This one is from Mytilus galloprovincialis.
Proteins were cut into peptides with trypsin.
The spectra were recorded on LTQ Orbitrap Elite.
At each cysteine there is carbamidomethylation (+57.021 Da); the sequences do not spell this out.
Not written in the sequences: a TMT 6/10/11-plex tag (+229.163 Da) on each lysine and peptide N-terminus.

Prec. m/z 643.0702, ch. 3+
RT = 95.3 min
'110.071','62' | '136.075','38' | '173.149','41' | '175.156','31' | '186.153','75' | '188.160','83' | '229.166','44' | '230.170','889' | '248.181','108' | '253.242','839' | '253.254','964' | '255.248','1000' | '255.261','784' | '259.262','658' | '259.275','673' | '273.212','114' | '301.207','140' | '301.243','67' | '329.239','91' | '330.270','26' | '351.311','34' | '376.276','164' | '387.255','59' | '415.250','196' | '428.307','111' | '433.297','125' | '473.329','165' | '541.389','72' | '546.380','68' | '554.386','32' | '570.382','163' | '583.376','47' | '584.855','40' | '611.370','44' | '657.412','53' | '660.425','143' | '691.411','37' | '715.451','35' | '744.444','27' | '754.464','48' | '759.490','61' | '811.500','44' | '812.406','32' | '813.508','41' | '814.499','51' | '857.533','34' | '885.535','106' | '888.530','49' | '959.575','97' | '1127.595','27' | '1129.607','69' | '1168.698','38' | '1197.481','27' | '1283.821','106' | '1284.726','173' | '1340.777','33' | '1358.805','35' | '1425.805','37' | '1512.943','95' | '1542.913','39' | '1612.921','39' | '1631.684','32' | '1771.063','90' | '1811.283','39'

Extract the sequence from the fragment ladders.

Converting the precursor at m/z 643.0702 (3+) to neutral mass gives 1926.189 Da.

Start at 19.018 (water plus a proton) and follow the y series from the C-terminus:
y1 376.276: +357.258 = K(+229.16)
y2 433.297: +57.021 = G
y3 546.380: +113.083 = L/I
y4 660.425: +114.045 = N
y5 759.490: +99.065 = V
y6 888.530: +129.040 = E
y7 959.575: +71.045 = A
y 1512.943: +553.368 = unidentified residues
From the final y ion to the full peptide (MH+): 414.25 = a gap that could be A + N, or G + Q, after taking off the terminal +229.16

b ions: N-terminus first, starting mass one proton (1.007):
b1 301.207: +300.200 = A with the terminal +229.16
b2 415.250: +114.043 = N
b4 611.370: +196.120 = a gap that could be P + V
b 1168.698: +557.328 = unidentified residues

The complement of y 959.575 lies 357.26 from b 611.370: K(+229.16)

Partial sequence: AN{196.120}KAEVNLGK. L is written for L/I.

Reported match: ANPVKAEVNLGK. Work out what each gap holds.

PV accounts for the 196.120 gap (calc. 196.121).
The whole peptide comes to 1926.187 Da, against 1926.189 measured.

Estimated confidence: high, 99%
Annotation: y1 (376.276), y2 (433.297), y3 (546.380), y4 (660.425), y5 (759.490), y6 (888.530), y7 (959.575), y10 (1512.943), b1 (301.207), b2 (415.250), b4 (611.370), b7 (1168.698), b7++ (584.855), b9++ (691.411), a1 (273.212), a2 (387.255), a4 (583.376), cleaved tag (230.170)
Another precursor seems to contribute: VVLSSPPK [z=2] - b2 (428.307), y2 (473.329), b3 (541.389), y3 (570.382), y4 (657.412), b5 (715.451), y5 (744.444), y6 (857.533)